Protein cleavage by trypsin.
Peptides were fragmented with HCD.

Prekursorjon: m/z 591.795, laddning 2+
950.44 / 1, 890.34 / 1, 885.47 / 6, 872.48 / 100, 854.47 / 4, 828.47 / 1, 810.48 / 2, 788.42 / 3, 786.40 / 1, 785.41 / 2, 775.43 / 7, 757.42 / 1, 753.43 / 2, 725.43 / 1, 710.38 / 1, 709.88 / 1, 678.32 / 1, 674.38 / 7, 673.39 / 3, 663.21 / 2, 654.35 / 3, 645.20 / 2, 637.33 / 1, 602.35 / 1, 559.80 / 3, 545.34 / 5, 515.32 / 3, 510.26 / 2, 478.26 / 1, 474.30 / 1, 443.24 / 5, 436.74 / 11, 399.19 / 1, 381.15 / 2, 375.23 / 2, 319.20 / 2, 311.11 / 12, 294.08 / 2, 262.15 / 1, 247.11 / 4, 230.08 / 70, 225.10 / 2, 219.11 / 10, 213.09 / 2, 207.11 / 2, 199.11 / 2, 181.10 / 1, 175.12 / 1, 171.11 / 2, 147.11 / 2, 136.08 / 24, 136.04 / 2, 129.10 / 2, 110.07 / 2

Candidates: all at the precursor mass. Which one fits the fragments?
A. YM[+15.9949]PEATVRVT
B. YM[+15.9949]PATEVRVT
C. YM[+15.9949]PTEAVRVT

Answer: C

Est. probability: 99%
Interpreted peaks: 136.08 is imm. Y | 171.11 is AV internal | 181.10 is PT-H2O internal | 199.11 is PT internal | 247.11 is b2-CH4SO | 311.11 is b2 | 375.23 is y3 | 399.19 is PTEA internal | 436.74 is y8²⁺ | 474.30 is y4 | 478.26 is y9-CH4SO²⁺ | 510.26 is y9²⁺ | 545.34 is y5 | 559.80 is parent-CH4SO²⁺ | 654.35 is PTEAVR internal | 674.38 is y6 | 757.42 is y7-H2O | 775.43 is y7 | 854.47 is y8-H2O | 872.48 is y8